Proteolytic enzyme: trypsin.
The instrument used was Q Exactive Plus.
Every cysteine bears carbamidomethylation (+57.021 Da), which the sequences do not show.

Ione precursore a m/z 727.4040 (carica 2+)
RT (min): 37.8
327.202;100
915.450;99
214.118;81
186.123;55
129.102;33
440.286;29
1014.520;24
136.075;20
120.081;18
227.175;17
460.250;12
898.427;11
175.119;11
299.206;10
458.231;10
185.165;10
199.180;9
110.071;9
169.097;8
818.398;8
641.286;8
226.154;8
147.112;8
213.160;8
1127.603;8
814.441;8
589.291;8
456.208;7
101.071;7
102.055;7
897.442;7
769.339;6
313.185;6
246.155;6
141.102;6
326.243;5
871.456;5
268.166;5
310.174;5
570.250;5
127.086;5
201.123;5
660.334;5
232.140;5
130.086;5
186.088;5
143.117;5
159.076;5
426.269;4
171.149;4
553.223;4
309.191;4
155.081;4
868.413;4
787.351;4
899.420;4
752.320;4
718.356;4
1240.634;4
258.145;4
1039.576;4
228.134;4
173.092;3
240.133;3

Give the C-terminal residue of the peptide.
The residue is lysine (K).

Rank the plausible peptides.
NVLIVPGTAENAQK (very high, 99%)

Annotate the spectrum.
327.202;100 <b3>
915.450;99 <y9>
214.118;81 <b2>
186.123;55 <a2>
129.102;33 <y1-H2O>
440.286;29 <b4>
1014.520;24 <y10>
136.075;20 <none>
120.081;18 <none>
227.175;17 <int(LI)>
460.250;12 <y4>
898.427;11 <y9-NH3>
175.119;11 <none>
299.206;10 <a3>
458.231;10 <y9^2+>
185.165;10 <int(VL-CO)>
199.180;9 <int(LI-CO)>
110.071;9 <none>
169.097;8 <none>
818.398;8 <y8>
641.286;8 <none>
226.154;8 <none>
147.112;8 <y1>
213.160;8 <int(VL)>
1127.603;8 <y11>
814.441;8 <none>
589.291;8 <y5>
456.208;7 <int(PGTAE)>
101.071;7 <immonium Q>
102.055;7 <immonium E>
897.442;7 <y9-H2O>
769.339;6 <none>
313.185;6 <none>
246.155;6 <none>
141.102;6 <none>
326.243;5 <int(VLI)>
871.456;5 <none>
268.166;5 <none>
310.174;5 <b3-NH3>
570.250;5 <int(PGTAEN)>
127.086;5 <int(PG-CO)>
201.123;5 <none>
660.334;5 <y6>
232.140;5 <none>
130.086;5 <y1-NH3>
186.088;5 <int(NA)>
143.117;5 <none>
159.076;5 <int(GT)>
426.269;4 <none>
171.149;4 <none>
553.223;4 <none>
309.191;4 <b3-H2O>
155.081;4 <int(PG)>
868.413;4 <none>
787.351;4 <none>
899.420;4 <none>
752.320;4 <none>
718.356;4 <none>
1240.634;4 <none>
258.145;4 <y2-NH3>
1039.576;4 <none>
228.134;4 <none>
173.092;3 <int(TA)>
240.133;3 <none>